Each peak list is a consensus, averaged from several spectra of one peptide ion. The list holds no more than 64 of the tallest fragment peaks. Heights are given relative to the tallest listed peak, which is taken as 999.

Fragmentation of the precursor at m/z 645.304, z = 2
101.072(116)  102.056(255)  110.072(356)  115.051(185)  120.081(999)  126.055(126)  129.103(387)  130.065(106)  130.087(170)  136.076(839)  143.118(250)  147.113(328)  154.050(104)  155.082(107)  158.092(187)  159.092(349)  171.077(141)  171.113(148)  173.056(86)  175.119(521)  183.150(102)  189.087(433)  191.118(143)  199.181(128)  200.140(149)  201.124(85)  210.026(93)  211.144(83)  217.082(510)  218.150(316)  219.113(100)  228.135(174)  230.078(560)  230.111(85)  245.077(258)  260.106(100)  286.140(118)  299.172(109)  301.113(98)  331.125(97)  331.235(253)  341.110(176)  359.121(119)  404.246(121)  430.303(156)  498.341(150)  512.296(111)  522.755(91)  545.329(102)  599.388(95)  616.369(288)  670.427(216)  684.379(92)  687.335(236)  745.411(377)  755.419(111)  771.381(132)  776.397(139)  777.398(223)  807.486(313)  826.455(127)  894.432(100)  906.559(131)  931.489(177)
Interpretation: GGDEWEADVLAK
Chance of being right: 99%
Mods: none; Chemical formula: C56H84N14O21; Taxon: Escherichia coli; Residues the ladder does not order: none
Ion assignments: 147.113 [y1+] | 218.150 [y2+] | 331.235 [y3+] | 430.303 [y4+] | 545.329 [y5+] | 616.369 [y6+] | 745.411 [y7+] | 931.489 [y8+] | 115.051 [b2+] | 230.078 [b3+] | 359.121 [b4+] | 129.103 [y1-H2O+] | 130.087 [y1-NH3+] | 200.140 [y2-H2O+] | 201.124 [y2-NH3+] | 341.110 [b4-H2O+] | 331.125 [a4+] | 286.140 [int. ADV] | 102.056 [immonium E] | 159.092 [immonium W]

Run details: Biological source: Escherichia coli. Fragmented using HCD.